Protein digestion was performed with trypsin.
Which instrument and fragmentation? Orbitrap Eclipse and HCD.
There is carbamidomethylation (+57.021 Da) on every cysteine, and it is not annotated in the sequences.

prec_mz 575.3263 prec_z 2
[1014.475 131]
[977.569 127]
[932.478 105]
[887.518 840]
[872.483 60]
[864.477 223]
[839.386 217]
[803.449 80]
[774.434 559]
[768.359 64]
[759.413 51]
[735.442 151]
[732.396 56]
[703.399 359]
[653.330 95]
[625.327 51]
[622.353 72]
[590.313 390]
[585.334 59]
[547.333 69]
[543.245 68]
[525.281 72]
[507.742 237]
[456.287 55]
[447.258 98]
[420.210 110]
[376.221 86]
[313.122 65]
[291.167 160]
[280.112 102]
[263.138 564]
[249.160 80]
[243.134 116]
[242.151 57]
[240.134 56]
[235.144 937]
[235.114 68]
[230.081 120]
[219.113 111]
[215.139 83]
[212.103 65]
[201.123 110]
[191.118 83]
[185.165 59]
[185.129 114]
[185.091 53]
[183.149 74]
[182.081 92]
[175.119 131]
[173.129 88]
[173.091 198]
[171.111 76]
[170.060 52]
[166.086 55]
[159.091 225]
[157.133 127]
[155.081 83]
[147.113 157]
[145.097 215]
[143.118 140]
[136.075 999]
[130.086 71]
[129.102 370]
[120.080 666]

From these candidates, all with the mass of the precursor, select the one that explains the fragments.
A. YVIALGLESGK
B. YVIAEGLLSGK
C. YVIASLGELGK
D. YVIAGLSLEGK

YVIALGLESGK (A). For the b and y ions, the match counts are 10 for A, 8 for B, 7 for C and 7 for D.

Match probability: 99%
Fragment matches: y1 = 147.113, y3 = 291.167, y4 = 420.210, y6 = 590.313, y7 = 703.399, y8 = 774.434, y9 = 887.518, b2 = 263.138, b3 = 376.221, b4 = 447.258, y1-H2O = 129.102, y1-NH3 = 130.086, a2 = 235.144, int LG-CO = 143.118, int IA-CO = 157.133, int LG = 171.111, int IA = 185.129, int LE-CO = 215.139, int ALG = 242.151, int LE = 243.134, immonium Y = 136.075